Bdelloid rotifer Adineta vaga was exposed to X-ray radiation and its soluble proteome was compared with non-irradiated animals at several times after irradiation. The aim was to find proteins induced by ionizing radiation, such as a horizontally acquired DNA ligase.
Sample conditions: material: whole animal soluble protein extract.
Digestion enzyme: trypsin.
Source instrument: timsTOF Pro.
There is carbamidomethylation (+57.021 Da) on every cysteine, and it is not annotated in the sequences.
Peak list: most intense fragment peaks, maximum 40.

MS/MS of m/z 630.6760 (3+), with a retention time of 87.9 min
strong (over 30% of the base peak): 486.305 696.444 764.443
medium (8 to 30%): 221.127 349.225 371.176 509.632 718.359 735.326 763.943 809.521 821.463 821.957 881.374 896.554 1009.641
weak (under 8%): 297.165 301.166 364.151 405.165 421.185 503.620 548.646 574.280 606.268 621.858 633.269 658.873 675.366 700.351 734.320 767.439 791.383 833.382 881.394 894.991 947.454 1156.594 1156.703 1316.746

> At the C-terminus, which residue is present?
K, lysine.

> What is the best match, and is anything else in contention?
TFDPICFLSLPLPNKK
P(correct): 99%
Runners-up: none in contention

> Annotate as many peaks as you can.
m/z 221.127: a(2)
m/z 364.151: b(3)
m/z 371.176: PIC internal
m/z 486.305: y(4)
m/z 509.632: y(13)^3
m/z 574.280: b(5)
m/z 658.873: y(11)^2
m/z 696.444: y(6)
m/z 718.359: PICFLS internal
m/z 734.320: b(6)
m/z 763.943: y(13)^2
m/z 809.521: y(7)
m/z 821.463: y(14)^2
m/z 821.957: y(14)^2+i
m/z 881.394: b(7)
m/z 894.991: y(15)^2
m/z 896.554: y(8)
m/z 1009.641: y(9)
m/z 1156.703: y(10)
m/z 1316.746: y(11)